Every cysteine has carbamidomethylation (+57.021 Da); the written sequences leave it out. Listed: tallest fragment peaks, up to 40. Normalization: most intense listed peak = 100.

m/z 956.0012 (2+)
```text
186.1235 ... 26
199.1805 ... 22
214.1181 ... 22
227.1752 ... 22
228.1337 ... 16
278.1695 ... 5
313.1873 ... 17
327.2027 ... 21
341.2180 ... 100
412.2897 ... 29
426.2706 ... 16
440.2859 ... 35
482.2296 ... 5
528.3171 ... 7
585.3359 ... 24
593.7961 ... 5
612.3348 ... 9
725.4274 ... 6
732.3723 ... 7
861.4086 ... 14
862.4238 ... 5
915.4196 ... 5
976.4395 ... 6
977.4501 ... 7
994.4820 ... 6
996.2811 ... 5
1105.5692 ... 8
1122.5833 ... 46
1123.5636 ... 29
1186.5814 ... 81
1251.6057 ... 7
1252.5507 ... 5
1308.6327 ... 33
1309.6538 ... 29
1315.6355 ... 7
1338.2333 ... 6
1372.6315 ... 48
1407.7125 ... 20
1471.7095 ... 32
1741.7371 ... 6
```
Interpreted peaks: 186.1235 int(NV-CO) | 199.1805 a2 | 214.1181 int(NV) | 227.1752 b2 | 228.1337 int(IN) | 313.1873 int(NVV) | 327.2027 int(INV) | 341.2180 b3 | 412.2897 a4 | 426.2706 int(INVV) | 440.2859 b4 | 528.3171 y5 | 585.3359 y6 | 593.7961 y11++ | 725.4274 b7 | 732.3723 y7 | 861.4086 y8 | 976.4395 y9 | 977.4501 y9 isotope | 1122.5833 y11-CH4SO | 1186.5814 y11 | 1308.6327 b12-H2O | 1309.6538 b12-NH3 | 1315.6355 y12 | 1372.6315 y13 | 1407.7125 y14-CH4SO | 1471.7095 y14
Suggested sequence: IINVVGEPIDEM(+15.99)GPVNAK
Conf.: 99%
Modified residues: oxidation on M12
Formula: C83H139N21O28S
Calculated mass: 1909.9819 Da
Precursor mass error: +3.1 ppm
Bond coverage: 11 of 17
Source protein: ATP synthase subunit beta (atpD, Q6MGM7)
Species: Bdellovibrio bacteriovorus

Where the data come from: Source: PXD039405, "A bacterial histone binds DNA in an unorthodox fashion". The sample: organism: Bdellovibrio bacteriovorus; material: cells; extract: whole cell extract; method: Q Exactive, HCD, 120 min gradient. Proteins were digested with trypsin. MS/MS fragmentation: HCD.